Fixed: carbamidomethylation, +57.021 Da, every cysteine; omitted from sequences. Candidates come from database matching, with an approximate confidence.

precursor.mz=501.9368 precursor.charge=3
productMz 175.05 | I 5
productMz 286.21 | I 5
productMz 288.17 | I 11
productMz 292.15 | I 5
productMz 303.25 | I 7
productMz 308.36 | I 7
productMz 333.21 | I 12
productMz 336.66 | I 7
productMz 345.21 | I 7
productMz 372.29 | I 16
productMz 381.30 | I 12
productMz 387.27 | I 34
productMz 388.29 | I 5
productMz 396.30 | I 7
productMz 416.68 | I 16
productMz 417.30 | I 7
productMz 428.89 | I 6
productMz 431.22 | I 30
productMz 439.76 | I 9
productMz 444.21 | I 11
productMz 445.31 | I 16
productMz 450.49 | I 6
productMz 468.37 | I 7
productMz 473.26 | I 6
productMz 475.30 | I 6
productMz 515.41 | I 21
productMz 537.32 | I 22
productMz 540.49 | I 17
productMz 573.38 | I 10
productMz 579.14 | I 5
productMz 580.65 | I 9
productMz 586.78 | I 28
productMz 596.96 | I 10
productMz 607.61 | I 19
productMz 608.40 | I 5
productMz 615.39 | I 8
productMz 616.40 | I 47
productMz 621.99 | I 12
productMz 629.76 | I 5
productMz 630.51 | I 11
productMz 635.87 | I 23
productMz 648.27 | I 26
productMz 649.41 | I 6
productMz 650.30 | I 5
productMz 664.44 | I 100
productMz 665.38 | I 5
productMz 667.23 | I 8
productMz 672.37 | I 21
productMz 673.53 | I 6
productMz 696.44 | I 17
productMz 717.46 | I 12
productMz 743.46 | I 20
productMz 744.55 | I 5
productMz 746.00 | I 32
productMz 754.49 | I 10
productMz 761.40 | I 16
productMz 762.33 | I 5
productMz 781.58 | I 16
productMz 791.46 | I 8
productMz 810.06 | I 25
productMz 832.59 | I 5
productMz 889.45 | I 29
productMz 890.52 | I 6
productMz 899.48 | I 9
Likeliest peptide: YQDQIIAGLAQQR [99%]
Mods: none
Calculated mass: 1502.7841 Da
Matched intensity: 33%
Source protein: Pyruvate dehydrogenase [NADP(+)], mitochondrial (PNO, Q94IN5)
Measured neutral mass: 1502.789 Da
Order taken from the database: Y1-Q2, D3-I5, L9-A10
Explained peaks:
| m/z | ion |
|---|---|
| 175.05 | y1 |
| 286.21 | y2-NH3 |
| 292.15 | b2 |
| 303.25 | y2 |
| 308.36 | y5^2 |
| 336.66 | y6^2 |
| 372.29 | y7^2 or b6-H2O^2 |
| 381.30 | b6^2 |
| 416.68 | b7^2 |
| 428.89 | y8^2 |
| 431.22 | y3 |
| 445.31 | b8^2 |
| 537.32 | b10^2 |
| 615.39 | y5 |
| 648.27 | b5 |
| 649.41 | b5 M+1 |
| 672.37 | y6 |
| 673.53 | y6 M+1 |
| 743.46 | y7 |
| 744.55 | y7 M+1 |
| 761.40 | b6 |
| 762.33 | b6 M+1 |
| 889.45 | b8 |
| 890.52 | b8 M+1 |

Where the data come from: organism=Euglena gracilis. Experimental condition: strain: Z1; medium: Hutner's medium; material: flagellar fraction. Enzyme used for proteolysis: trypsin. Instrument: LTQ Orbitrap Velos, CID. Fragment m/z values are accurate only to about 0.5.